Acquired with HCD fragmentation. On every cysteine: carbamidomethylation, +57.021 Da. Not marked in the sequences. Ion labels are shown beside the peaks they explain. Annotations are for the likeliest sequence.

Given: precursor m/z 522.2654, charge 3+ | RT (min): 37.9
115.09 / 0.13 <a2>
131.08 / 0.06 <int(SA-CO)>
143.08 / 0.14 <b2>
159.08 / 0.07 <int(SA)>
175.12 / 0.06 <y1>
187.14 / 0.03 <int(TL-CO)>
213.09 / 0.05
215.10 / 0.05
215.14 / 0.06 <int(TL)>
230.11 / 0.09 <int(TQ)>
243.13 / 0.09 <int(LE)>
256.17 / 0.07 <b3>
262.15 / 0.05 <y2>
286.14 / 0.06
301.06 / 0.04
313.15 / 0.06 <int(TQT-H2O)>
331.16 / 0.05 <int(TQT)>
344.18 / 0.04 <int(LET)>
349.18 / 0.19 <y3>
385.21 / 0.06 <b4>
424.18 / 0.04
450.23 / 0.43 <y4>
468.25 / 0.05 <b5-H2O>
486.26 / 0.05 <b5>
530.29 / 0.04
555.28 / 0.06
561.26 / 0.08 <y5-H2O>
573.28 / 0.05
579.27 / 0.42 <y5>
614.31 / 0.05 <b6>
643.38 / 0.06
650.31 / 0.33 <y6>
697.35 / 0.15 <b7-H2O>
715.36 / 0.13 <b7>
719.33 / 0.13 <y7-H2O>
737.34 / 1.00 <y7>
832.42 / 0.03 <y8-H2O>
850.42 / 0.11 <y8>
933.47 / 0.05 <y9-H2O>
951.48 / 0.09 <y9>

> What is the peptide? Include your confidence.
{"AALETQTLSAETSSR": 0.99}

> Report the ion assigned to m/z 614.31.
m/z 614.31 = b6; the first 6 residues (AALETQ), charge 1+.

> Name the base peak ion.
What appears at m/z 737.34 is y7, namely the last 7 residues (SAETSSR), charge 1+.

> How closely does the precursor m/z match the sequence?
Calculation gives m/z 522.2653, hence an error of +0.2 ppm.

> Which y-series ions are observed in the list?
y1, y2, y3, y4, y5, y6, y7, y8 and y9.